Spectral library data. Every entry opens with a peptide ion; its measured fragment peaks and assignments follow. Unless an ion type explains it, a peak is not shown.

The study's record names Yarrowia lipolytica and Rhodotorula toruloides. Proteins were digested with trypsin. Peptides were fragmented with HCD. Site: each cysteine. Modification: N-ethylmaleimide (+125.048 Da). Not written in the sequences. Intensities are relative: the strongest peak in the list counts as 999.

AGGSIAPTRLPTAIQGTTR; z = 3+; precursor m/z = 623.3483
129.0648	22	b2
173.1273	18	int(SI-CO)
175.1180	11	y1
186.0860	17	b3
199.1072	12	int(PT)
201.1224	12	int(SI)
245.1225	16	a4
255.1077	79	b4-H2O
273.1180	51	b4
358.2069	55	a5
368.1912	73	b5-H2O
386.2017	37	b5
429.2450	33	a6
434.2337	35	y4
439.2287	53	b6-H2O
457.2392	22	b6
472.7614	10	y9²⁺
529.3007	93	y10²⁺
545.2616	10	y5-NH3
562.2940	53	y5
597.3362	12	b13²⁺
617.3442	27	prec-H2O³⁺
657.8818	12	y12²⁺
675.3770	29	y6
697.3961	52	y13-H2O²⁺
706.4025	999	y13²⁺
732.9132	39	y14-H2O²⁺
741.9213	925	y14²⁺
746.4164	18	y7
798.4622	230	y15²⁺
841.9784	51	y16²⁺
847.4590	30	y8
870.4880	71	y17²⁺
899.0002	46	y18²⁺
924.5232	18	b10
944.5129	41	y9
1057.5912	53	y10
1193.6603	19	b13
Estimated confidence: 99%